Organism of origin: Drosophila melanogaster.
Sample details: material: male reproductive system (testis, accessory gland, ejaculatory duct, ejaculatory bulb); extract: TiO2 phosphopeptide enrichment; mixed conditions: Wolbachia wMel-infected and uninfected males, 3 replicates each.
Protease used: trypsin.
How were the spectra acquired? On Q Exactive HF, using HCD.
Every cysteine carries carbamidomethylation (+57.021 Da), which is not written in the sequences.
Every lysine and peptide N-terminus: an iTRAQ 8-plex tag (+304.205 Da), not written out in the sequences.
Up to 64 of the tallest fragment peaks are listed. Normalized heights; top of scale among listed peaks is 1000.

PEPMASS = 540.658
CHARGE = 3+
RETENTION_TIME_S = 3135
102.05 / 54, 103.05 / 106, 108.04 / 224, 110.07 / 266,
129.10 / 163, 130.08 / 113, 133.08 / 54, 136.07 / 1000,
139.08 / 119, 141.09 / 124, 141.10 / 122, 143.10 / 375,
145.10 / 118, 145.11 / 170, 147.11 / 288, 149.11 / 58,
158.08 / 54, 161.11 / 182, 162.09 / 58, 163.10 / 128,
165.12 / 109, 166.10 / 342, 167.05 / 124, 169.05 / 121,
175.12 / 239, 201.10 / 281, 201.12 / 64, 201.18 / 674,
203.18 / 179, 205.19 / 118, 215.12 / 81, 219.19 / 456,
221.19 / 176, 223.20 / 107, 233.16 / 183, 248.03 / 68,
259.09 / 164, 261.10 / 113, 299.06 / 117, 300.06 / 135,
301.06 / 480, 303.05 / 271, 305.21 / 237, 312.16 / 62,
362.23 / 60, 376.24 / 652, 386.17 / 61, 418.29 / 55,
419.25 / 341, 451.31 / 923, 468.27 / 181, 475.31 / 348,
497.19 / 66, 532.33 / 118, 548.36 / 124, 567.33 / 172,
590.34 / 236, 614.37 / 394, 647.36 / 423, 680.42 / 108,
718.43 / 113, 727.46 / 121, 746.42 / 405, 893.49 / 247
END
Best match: AVN(deam)GVFLYK
Confidence in the match: 0.99
PTMs: deamidation on N3
Formula: C63[13C]14H122N16[15N]2O19
Calculated mass: 1618.9544 Da
Bonds covered: 8 of 8
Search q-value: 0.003
Protein: GEO07753p1 (Dmel\CG11151, Q9VY92)
Location: 25-33
Order taken from the database: none
Assignments:
136.07,immonium Y
305.21,tag ion
376.24,b1
451.31,y1
475.31,b2
590.34,b3
614.37,y2
647.36,b4
718.43,a5
727.46,y3
746.42,b5
893.49,b6